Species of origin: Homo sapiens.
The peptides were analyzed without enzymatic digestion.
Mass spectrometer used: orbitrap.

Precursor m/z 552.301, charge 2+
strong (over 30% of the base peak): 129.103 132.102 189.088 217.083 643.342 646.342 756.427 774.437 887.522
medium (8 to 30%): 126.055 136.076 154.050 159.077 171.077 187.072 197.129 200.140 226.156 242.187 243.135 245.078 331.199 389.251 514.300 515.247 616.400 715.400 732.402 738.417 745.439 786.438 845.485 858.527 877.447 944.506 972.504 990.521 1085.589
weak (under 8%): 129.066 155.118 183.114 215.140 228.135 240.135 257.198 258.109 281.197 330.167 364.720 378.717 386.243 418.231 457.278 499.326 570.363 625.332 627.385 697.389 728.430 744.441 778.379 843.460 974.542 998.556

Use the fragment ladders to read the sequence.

The precursor m/z of 552.301 at charge 2+ translates to a neutral mass of 1102.587 Da.

The y-ion series, read from the C-terminus, with a start of 19.018 (water plus a proton):
y1 132.102: +113.084 = L/I
y(n) 646.342: +514.240 = a gap of unknown composition
y(n) 774.437: +128.095 = K
y(n) 887.522: +113.085 = L/I
Step from the final y ion to the whole peptide (MH+): 216.07 = a gap that could be D + T, or E + S

b series from the N-terminal end, starting value H+ (1.007):
b2 217.083: +216.076 = a gap that could be C + L/I, or D + T, or E + S
b3 330.167: +113.084 = L/I
b(n) 715.400: +385.233 = a gap of unknown composition
b(n) 786.438: +71.038 = A
b(n) 843.460: +57.022 = G
b(n) 972.504: +129.044 = E
What remains between the final b ion and the whole peptide (MH+, less water)? 113.08 = L/I

The complement of y 646.342 lies 257.14 from b 715.400: a gap that could be E + K, or R + T

That gives [216.076 Da]LK[257.14 Da]AGEL; these steps do not settle the rest. Read L as L or I.

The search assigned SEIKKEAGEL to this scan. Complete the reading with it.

216.076 Da is SE, whose residues add up to 216.075.
257.14 Da is KE, whose residues add up to 257.138.
The whole peptide comes to 1102.587 Da, against 1102.587 measured.

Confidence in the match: 0.99
Peak labels: 129.066 [int AG]; 132.102 [y1+]; 159.077 [int GE-CO]; 187.072 [int GE]; 189.088 [a2+]; 217.083 [b2+]; 242.187 [int IK]; 243.135 [y2-H2O+]; 257.198 [int KK]; 258.109 [int EAG]; 330.167 [b3+]; 378.717 [y7-H2O++]; 386.243 [int KKE]; 457.278 [int KKEA]; 499.326 [int EIKK]; 646.342 [y6+]; 697.389 [b6-H2O+]; 715.400 [b6+]; 756.427 [y7-H2O+]; 774.437 [y7+]; 786.438 [b7+]; 843.460 [b8+]; 887.522 [y8+]; 944.506 [a9+]; 972.504 [b9+]; 998.556 [y9-H2O+]